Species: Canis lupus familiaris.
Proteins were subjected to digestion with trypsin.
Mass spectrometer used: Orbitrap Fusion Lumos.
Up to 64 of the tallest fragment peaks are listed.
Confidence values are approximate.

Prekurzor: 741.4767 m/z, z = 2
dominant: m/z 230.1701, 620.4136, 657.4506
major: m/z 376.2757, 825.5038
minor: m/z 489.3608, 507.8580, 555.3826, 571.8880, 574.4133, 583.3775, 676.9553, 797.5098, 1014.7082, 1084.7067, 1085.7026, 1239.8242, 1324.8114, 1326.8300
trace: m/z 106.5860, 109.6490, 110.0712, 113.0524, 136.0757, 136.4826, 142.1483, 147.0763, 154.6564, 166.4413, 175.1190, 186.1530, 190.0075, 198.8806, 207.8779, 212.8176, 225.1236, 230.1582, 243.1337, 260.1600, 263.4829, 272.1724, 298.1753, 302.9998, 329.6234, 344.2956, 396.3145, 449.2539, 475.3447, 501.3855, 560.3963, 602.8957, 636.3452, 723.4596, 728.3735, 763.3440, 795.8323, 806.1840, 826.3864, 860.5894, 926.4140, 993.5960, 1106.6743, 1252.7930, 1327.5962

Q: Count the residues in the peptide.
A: Its length is 9 residues.

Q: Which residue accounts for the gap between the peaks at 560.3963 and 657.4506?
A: Measured gap 97.0543 versus residue mass 97.0528: a match to proline (P).

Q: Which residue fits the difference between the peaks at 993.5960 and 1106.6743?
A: That is a gap of 113.0783, so it matches leucine or isoleucine (L/I) (residue mass 113.0841).

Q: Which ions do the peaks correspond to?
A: 376.2757 (y1); 489.3608 (y2); 560.3963 (y3); 657.4506 (y4); 1014.7082 (y5); 507.8580 (y5²⁺); 571.8880 (y6²⁺); 1239.8242 (y7); 620.4136 (y7²⁺); 676.9553 (y8²⁺); 243.1337 (b2); 825.5038 (b5); 993.5960 (b7); 1106.6743 (b8); 225.1236 (b2-H2O); 797.5098 (a5); 583.3775 (internal PQK[+229.1629]); 230.1701 (intact tag)

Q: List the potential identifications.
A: [+42.0106]-SLPQK[+229.1629]PALK[+229.1629], probability 99%

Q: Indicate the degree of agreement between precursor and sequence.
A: Calculation gives m/z 741.4764, hence an error of +0.4 ppm.

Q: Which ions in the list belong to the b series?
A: b2, b5, b7 and b8.

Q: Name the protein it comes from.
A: Eukaryotic translation initiation factor 4 gamma 3 (EIF4G3, A0A8C0MFH6), residues 2 to 10.